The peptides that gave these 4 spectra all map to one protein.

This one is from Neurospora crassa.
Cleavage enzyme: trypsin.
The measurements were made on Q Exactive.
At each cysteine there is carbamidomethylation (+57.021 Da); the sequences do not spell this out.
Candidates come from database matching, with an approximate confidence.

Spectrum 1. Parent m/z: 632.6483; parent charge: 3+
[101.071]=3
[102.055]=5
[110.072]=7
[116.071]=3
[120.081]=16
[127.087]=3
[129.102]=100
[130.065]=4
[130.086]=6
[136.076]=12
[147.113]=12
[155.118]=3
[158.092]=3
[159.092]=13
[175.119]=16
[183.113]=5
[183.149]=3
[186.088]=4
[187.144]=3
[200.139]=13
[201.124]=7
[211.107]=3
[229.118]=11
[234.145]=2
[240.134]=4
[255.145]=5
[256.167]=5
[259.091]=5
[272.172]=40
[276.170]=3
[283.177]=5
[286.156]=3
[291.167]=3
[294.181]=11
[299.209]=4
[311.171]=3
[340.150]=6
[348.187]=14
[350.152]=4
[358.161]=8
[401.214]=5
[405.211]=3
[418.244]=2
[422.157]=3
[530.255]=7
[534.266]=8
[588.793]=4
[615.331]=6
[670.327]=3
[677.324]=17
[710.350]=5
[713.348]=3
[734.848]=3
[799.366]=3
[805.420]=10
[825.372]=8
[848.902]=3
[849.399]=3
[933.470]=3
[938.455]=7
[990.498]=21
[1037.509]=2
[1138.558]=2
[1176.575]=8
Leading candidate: AKVEEYWGQKFEEPR
Confidence: very high
Competing matches: none found
Fragment matches:
| m/z | ion |
|---|---|
| 175.119 | y1 +R |
| 272.172 | y2 +P |
| 401.214 | y3 +E |
| 530.255 | y4 +E |
| 677.324 | y5 +F |
| 805.420 | y6 +K |
| 933.470 | y7 +Q |
| 990.498 | y8 +G |
| 1176.575 | y9 +W |
| 588.793 | y9 2+ |
| 670.327 | y10 2+ +Y |
| 734.848 | y11 2+ +E |
| 799.366 | y12 2+ +E |
| 848.902 | y13 2+ +V |
| 200.139 | b2 +AK |
| 299.209 | b3 +V |
| 158.092 | y1-NH3 |
| 255.145 | y2-NH3 |
| 183.113 | b2-NH3 |
| 186.088 | internal-GQ |
| 201.124 | internal-VE-CO |
| 211.107 | internal-VE-H2O |
| 229.118 | internal-VE |
| 259.091 | internal-EE |
| 276.170 | internal-KF |
| 340.150 | internal-VEE-H2O |
| 350.152 | internal-YW |
| 358.161 | internal-VEE |
| 405.211 | internal-KFE |
| 422.157 | internal-EEY |
| 101.071 | immonium Q |
| 102.055 | immonium E |
| 120.081 | immonium F |
| 136.076 | immonium Y |
| 159.092 | immonium W |
| 849.399 | y13 2+ isotope |

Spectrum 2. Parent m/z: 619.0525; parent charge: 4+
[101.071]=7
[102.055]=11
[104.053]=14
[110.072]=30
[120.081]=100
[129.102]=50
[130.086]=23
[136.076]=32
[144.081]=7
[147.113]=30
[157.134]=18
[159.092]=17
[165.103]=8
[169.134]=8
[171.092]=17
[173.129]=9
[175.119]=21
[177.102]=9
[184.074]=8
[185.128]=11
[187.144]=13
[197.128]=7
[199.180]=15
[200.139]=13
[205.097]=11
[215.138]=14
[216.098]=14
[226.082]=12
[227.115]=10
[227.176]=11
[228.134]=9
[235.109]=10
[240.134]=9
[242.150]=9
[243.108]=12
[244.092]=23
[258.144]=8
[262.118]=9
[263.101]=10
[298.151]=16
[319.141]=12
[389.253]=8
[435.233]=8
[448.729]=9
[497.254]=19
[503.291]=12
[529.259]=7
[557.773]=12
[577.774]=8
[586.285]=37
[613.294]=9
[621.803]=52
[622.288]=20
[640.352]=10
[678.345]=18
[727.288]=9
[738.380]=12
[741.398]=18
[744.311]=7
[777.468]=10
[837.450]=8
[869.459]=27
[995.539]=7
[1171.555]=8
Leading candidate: NEDGSLAGFNLLAGGGMGATHNNKK
Confidence: very high
Competing matches: none found
Fragment matches:
| m/z | ion |
|---|---|
| 147.113 | y1 +K |
| 389.253 | y3 +NK |
| 503.291 | y4 +N |
| 640.352 | y5 +H |
| 741.398 | y6 +T |
| 869.459 | y8 +GA |
| 435.233 | y8 2+ |
| 529.259 | y10 2+ +GM |
| 557.773 | y11 2+ +G |
| 1171.555 | y12 +G |
| 586.285 | y12 2+ |
| 621.803 | y13 2+ +A |
| 678.345 | y14 2+ +L |
| 244.092 | b2 +NE |
| 744.311 | b8 |
| 129.102 | y1-H2O |
| 130.086 | y1-NH3 |
| 577.774 | y12-NH3 2+ |
| 613.294 | y13-NH3 2+ |
| 226.082 | b2-H2O |
| 727.288 | b8-NH3 |
| 216.098 | a2 |
| 157.134 | internal-LA-CO |
| 177.102 | internal-GF-CO |
| 185.128 | internal-LA |
| 199.180 | internal-LL-CO |
| 200.139 | internal-NL-CO |
| 205.097 | internal-GF |
| 227.176 | internal-LL |
| 228.134 | internal-NL |
| 240.134 | internal-GSL-H2O |
| 242.150 | internal-LAG |
| 243.108 | internal-AGGG |
| 258.144 | internal-GSL |
| 262.118 | internal-FN |
| 319.141 | internal-GFN |
| 102.055 | immonium E |
| 104.053 | immonium M |
| 110.072 | immonium H |
| 120.081 | immonium F |

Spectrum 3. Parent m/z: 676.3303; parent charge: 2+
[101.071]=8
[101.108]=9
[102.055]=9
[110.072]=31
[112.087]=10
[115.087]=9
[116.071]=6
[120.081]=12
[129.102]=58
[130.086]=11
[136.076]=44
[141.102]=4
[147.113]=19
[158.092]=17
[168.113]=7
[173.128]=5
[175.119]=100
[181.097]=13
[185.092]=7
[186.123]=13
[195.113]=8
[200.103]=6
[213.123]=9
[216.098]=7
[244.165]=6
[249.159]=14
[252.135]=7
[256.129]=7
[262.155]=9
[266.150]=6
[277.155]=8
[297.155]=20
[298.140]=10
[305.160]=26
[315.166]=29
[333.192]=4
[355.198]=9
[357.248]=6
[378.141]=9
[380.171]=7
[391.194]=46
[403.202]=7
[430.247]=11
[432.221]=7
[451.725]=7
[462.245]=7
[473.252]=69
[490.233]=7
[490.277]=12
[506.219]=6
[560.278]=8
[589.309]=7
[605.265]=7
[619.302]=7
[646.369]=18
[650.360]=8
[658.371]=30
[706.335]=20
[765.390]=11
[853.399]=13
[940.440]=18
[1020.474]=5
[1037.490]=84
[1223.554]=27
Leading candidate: KGEPSFSLDSER
Confidence: very high
Competing matches: none found
Fragment matches:
| m/z | ion |
|---|---|
| 175.119 | y1 +R |
| 391.194 | y3 +SE |
| 506.219 | y4 +D |
| 619.302 | y5 +L |
| 706.335 | y6 +S |
| 853.399 | y7 +F |
| 940.440 | y8 +S |
| 1037.490 | y9 +P |
| 1223.554 | y11 +GE |
| 186.123 | b2 +KG |
| 315.166 | b3 +E |
| 158.092 | y1-NH3 |
| 1020.474 | y9-NH3 |
| 168.113 | b2-H2O |
| 297.155 | b3-H2O |
| 298.140 | b3-NH3 |
| 101.108 | a1 |
| 185.092 | internal-PS |
| 102.055 | immonium E |
| 112.087 | immonium R-NH3 |
| 120.081 | immonium F |

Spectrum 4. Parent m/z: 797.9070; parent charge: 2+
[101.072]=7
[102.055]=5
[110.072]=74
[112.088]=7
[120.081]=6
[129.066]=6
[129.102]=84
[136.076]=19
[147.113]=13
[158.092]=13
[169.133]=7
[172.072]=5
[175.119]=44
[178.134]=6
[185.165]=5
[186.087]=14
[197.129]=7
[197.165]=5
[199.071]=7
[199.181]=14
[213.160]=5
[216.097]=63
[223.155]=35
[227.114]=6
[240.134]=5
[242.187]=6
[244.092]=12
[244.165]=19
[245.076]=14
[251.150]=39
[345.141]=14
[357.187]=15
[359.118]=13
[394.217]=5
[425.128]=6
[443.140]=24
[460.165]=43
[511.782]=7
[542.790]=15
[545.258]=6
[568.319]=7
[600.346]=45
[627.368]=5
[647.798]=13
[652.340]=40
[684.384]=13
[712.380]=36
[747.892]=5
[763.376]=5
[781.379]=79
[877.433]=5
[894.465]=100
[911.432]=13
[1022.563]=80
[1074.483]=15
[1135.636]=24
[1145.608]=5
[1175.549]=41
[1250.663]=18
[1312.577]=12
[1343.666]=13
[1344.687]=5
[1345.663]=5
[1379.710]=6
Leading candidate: TNEDIKIESNYLR
Confidence: very high
Competing matches: none found
Fragment matches:
| m/z | ion |
|---|---|
| 175.119 | y1 +R |
| 652.340 | y5 |
| 781.379 | y6 +E |
| 894.465 | y7 +I |
| 1022.563 | y8 +K |
| 511.782 | y8 2+ |
| 1135.636 | y9 +I |
| 568.319 | y9 2+ |
| 1250.663 | y10 +D |
| 1379.710 | y11 +E |
| 216.097 | b2 +TN |
| 345.141 | b3 +E |
| 460.165 | b4 +D |
| 158.092 | y1-NH3 |
| 763.376 | y6-H2O |
| 877.433 | y7-NH3 |
| 199.071 | b2-NH3 |
| 443.140 | b4-NH3 |
| 242.187 | internal-IK |
| 244.092 | internal-NE |
| 245.076 | internal-ED |
| 359.118 | internal-NED |
| 102.055 | immonium E |
| 112.088 | immonium R-NH3 |
| 136.076 | immonium Y |

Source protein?
Sulfite reductase [NADPH] subunit beta (cys-4, Q7S8U6).